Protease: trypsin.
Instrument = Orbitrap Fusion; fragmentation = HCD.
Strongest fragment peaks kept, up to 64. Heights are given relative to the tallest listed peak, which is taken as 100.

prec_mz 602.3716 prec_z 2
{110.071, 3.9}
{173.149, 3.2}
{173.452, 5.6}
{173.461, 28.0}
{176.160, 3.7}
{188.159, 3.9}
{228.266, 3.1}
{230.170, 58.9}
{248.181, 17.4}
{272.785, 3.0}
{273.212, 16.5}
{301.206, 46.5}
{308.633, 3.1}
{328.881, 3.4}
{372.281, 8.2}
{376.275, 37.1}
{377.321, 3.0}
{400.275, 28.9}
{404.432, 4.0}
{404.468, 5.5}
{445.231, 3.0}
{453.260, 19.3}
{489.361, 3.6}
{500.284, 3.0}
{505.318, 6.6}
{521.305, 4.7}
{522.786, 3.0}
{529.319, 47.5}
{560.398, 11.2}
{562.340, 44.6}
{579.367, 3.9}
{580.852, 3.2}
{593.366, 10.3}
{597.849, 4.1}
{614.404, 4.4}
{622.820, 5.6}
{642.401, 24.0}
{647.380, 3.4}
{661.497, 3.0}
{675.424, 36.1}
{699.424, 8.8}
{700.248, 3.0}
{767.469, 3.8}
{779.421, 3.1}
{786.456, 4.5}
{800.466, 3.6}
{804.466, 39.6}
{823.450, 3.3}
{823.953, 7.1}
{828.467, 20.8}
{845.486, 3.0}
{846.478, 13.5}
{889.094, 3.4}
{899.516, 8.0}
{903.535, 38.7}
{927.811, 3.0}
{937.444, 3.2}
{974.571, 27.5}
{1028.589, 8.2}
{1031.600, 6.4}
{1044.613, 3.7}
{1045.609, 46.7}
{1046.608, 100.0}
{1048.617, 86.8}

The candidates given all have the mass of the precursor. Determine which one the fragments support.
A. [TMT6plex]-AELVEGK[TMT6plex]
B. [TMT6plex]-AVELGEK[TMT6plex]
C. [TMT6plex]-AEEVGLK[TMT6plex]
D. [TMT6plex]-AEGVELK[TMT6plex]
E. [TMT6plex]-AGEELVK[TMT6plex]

Selected: B, [TMT6plex]-AVELGEK[TMT6plex].

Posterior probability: 99%
Interpreted peaks: 230.170: whole tag, 273.212: a1, 301.206: b1, 372.281: a2, 376.275: y1, 400.275: b2, 505.318: y2, 529.319: b3, 562.340: y3, 593.366: precursor-H2O++, 614.404: a4, 642.401: b4, 675.424: y4, 699.424: b5, 786.456: y5-H2O, 804.466: y5, 828.467: b6, 903.535: y6